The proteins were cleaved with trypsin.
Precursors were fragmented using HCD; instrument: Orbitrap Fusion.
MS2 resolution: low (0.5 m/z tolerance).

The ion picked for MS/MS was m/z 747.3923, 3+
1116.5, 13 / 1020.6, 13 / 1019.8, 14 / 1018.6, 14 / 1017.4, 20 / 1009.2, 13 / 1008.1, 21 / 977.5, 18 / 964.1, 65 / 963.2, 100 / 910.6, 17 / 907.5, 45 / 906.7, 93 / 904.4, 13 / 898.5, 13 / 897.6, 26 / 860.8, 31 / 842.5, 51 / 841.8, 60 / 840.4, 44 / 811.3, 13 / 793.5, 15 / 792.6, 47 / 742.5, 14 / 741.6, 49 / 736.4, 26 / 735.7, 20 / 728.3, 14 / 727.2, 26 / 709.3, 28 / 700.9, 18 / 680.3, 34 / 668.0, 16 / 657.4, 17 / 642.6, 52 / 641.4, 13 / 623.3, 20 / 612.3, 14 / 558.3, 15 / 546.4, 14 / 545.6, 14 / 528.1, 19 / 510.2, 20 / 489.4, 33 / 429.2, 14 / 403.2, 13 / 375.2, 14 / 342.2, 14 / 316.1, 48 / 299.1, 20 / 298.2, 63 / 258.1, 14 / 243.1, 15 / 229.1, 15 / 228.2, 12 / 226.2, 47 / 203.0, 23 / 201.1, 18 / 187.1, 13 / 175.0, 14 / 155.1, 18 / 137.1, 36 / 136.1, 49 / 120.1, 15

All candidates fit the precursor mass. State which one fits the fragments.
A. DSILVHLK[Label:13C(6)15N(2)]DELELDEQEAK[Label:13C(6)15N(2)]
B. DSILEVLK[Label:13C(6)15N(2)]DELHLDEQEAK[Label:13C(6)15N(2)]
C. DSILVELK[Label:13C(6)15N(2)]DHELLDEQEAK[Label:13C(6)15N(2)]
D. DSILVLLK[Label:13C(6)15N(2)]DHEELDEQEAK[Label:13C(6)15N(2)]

Select B (DSILEVLK[Label:13C(6)15N(2)]DELHLDEQEAK[Label:13C(6)15N(2)]). Tally of matched b and y ions: 14 for A, 22 for B, 18 for C and 15 for D.

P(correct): 99%
Fragment ions: {"y1": 155.1, "a2": 175.0, "b2": 203.0, "y2": 226.2, "b3-18": 298.2, "b3": 316.1, "b4": 429.2, "y8^2+": 489.4, "y9^2+": 545.6, "b5": 558.3, "y5": 612.3, "y16^3+": 642.6, "b6": 657.4, "y11^2+": 668.0, "y17^3+": 680.3, "b12^2+": 700.9, "y6-18 or y18^3+": 709.3, "p-18^3+": 741.6, "y13^2+": 792.6, "y7": 840.4, "y14^2+": 841.8, "y15^2+": 906.7, "y16^2+": 963.2, "y8": 977.5, "b17^2+": 1008.1}